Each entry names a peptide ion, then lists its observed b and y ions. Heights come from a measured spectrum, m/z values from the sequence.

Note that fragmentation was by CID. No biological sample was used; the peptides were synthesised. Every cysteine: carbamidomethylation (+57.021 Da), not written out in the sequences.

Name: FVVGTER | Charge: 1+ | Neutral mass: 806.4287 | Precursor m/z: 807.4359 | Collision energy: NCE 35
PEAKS
247.14 : 45 b2
304.16 : 71 y2
346.21 : 19 b3
403.23 : 23 b4
405.21 : 77 y3
462.23 : 77 y4
504.28 : 19 b5
561.30 : 100 y5
633.32 : 77 b6
660.37 : 45 y6
END

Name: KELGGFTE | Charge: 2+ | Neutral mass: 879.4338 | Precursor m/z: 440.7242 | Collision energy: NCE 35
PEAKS
148.06 : 31 y1
249.11 : 37 y2
258.14 : 3 b2
367.20 : 14 b7²⁺
371.23 : 31 b3
396.18 : 10 y3
428.25 : 7 b4
485.27 : 12 b5
510.22 : 22 y5
623.30 : 17 y6
632.34 : 56 b6
733.39 : 100 b7
END

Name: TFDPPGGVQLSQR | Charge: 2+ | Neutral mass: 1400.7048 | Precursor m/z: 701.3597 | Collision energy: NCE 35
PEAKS
364.15 : 3 b3
390.21 : 2 y3
471.26 : 3 y9²⁺
503.29 : 1 y4
519.79 : 100 y10²⁺
577.30 : 32 y11²⁺
631.35 : 3 y5
672.30 : 2 b7
730.42 : 1 y6
771.37 : 3 b8
787.44 : 1 y7
844.46 : 1 y8
941.52 : 6 y9
1012.51 : 2 b10
1038.57 : 8 y10
1153.60 : 4 y11
END

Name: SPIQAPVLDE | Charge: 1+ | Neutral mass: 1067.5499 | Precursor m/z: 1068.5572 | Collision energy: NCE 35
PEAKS
376.17 : 4 y3
426.23 : 6 b4
497.27 : 46 b5
572.29 : 85 y5
594.32 : 4 b6
643.33 : 51 y6
693.39 : 31 b7
771.39 : 20 y7
806.48 : 65 b8
884.47 : 9 y8
921.50 : 100 b9
981.53 : 2 y9
END

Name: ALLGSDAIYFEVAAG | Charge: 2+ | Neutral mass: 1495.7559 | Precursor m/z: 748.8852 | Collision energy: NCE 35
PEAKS
317.18 : 11 y4
446.22 : 33 y5
557.29 : 33 b6
593.29 : 100 y6
628.33 : 78 b7
741.41 : 44 b8
756.36 : 22 y7
869.44 : 44 y8
904.48 : 78 b9
940.48 : 22 y9
1051.55 : 89 b10
1055.50 : 11 y10
1180.59 : 44 b11
1199.56 : 11 y12
1279.66 : 56 b12
1350.69 : 44 b13
END

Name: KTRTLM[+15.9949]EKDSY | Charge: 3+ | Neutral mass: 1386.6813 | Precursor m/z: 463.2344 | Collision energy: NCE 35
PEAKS
182.08 : 11 y1
269.11 : 8 y2
502.78 : 3 b8²⁺
512.24 : 3 y4
560.29 : 11 b9²⁺
579.78 : 16 y9²⁺
603.81 : 32 b10²⁺
630.30 : 100 y10²⁺
641.28 : 5 y5
END

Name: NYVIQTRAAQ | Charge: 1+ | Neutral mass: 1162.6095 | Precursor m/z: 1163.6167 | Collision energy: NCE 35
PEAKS
377.18 : 14 b3
445.25 : 5 y4
490.27 : 8 b4
546.30 : 8 y5
618.32 : 4 b5
674.36 : 5 y6
719.37 : 4 b6
787.44 : 10 y7
875.47 : 65 b7
886.51 : 12 y8
946.51 : 26 b8
1017.55 : 100 b9
1049.57 : 11 y9
END

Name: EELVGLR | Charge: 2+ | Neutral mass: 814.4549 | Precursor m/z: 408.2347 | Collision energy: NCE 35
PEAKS
175.12 : 8 y1
259.09 : 2 b2
279.19 : 3 y5²⁺
288.20 : 4 y2
345.22 : 100 y3
372.18 : 1 b3
444.29 : 13 y4
471.24 : 1 b4
557.38 : 6 y5
END

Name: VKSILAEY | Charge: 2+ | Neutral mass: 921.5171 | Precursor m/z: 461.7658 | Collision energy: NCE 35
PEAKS
182.08 : 54 y1
228.17 : 11 b2
311.12 : 11 y2
315.20 : 1 b3
371.23 : 19 b7²⁺
382.16 : 25 y3
428.29 : 14 b4
495.24 : 17 y4
541.37 : 35 b5
612.41 : 29 b6
695.36 : 30 y6
741.45 : 100 b7
823.46 : 4 y7
END

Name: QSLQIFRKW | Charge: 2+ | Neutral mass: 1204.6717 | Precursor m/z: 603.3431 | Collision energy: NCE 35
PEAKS
205.10 : 21 y1
216.10 : 9 b2
329.18 : 25 b3
333.19 : 19 y2
437.25 : 5 b7²⁺
439.26 : 18 y6²⁺
457.24 : 14 b4
489.29 : 40 y3
495.80 : 40 y7²⁺
501.30 : 100 b8²⁺
539.31 : 26 y8²⁺
570.32 : 12 b5
636.36 : 93 y4
717.39 : 4 b6
749.45 : 65 y5
873.49 : 25 b7
877.50 : 39 y6
990.59 : 19 y7
1001.59 : 35 b8
1077.62 : 4 y8
END

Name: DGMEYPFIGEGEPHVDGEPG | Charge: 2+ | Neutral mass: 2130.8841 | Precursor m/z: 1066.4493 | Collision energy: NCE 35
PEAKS
433.14 : 6 b4
474.18 : 2 y5
596.20 : 23 b5
693.25 : 2 b6
710.31 : 1 y7
768.85 : 18 y15²⁺
807.36 : 39 y8
829.86 : 1 b15²⁺
840.32 : 9 b7
850.38 : 41 y16²⁺
887.37 : 2 b16²⁺
914.90 : 7 y17²⁺
915.89 : 2 b17²⁺
936.41 : 10 y9
953.41 : 62 b8
980.43 : 52 y18²⁺
993.43 : 26 y10
1008.94 : 9 y19²⁺
1010.43 : 13 b9
1028.93 : 4 b19²⁺
1122.47 : 9 y11
1139.47 : 13 b10
1179.49 : 100 y12
1196.49 : 5 b11
1292.58 : 15 y13
1325.54 : 22 b12
1439.64 : 5 y14
1536.70 : 93 y15
1658.72 : 2 b15
1699.76 : 7 y16
1773.74 : 4 b16
1830.76 : 1 b17
1959.84 : 13 y18
END